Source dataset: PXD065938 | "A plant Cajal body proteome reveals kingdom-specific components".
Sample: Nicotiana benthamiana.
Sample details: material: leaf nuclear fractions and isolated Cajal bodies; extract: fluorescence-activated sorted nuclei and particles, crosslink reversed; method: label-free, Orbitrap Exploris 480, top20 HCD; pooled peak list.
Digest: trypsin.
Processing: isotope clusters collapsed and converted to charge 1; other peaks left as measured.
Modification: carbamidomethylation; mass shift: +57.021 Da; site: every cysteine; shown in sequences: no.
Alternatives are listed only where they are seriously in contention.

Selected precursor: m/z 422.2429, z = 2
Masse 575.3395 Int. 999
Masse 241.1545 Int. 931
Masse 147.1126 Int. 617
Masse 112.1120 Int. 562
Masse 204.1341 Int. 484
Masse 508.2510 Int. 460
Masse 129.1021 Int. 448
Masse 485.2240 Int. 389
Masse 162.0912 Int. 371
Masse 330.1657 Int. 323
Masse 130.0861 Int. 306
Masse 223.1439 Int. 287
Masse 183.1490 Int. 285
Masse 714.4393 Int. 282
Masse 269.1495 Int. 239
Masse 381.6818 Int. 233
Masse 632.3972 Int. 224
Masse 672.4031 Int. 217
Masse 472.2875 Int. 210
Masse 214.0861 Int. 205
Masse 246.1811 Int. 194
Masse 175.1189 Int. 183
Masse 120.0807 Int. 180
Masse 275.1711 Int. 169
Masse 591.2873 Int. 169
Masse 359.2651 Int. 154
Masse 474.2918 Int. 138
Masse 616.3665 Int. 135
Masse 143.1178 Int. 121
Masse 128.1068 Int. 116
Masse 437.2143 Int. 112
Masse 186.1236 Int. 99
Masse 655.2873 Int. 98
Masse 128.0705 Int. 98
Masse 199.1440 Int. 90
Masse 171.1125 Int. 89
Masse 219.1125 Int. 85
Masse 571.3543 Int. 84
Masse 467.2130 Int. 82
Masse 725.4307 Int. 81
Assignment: (+26.02)-ELTDLVK (confidence 80%)
Measured neutral mass: 842.471 Da
Fragment matches:
- y5, 575.3395
- a2, 241.1545
- y1, 147.1126
- y1-H2O, 129.1021
- b4, 485.2240
- internal LTD, 330.1657
- y1-NH3, 130.0861
- b2, 269.1495
- y2, 246.1811
- y3, 359.2651
- y4, 474.2918
- a1, 128.0705
- b4-H2O, 467.2130